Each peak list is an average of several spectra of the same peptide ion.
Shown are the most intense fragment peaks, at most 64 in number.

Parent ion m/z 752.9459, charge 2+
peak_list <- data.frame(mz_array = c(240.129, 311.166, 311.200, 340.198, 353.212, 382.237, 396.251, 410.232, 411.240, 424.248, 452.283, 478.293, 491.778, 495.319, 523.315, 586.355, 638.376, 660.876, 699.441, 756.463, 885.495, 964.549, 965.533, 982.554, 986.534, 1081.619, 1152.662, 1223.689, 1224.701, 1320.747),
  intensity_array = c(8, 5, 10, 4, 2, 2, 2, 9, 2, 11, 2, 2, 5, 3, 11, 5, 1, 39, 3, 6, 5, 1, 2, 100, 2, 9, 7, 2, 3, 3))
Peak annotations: [(586.36, "y6"), (699.44, "y7 +L"), (756.46, "y8 +G"), (885.50, "y9 +E"), (982.55, "y10 +P"), (491.78, "y10^2"), (1081.62, "y11 +V"), (1152.66, "y12 +A"), (1223.69, "y13 +A"), (1320.75, "y14 +P"), (660.88, "y14^2"), (353.21, "b4"), (424.25, "b5 +A"), (523.32, "b6 +V"), (964.55, "y10-H2O"), (965.53, "y10-NH3"), (396.25, "a5"), (495.32, "a6"), (240.13, "int. PAA"), (1224.70, "y13 isotope")]
Likeliest peptide: AIPAAVPEGLGLVAAR
Confidence: almost certain, 99%
Competing matches: none
PTMs: none; Theoretical neutral mass: 1503.8773 Da; Bonds covered: 9 of 15; Stretches of unproven order: A1-I2, G11-R16

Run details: This one is from Zea mays. The spectra were recorded with CID fragmentation.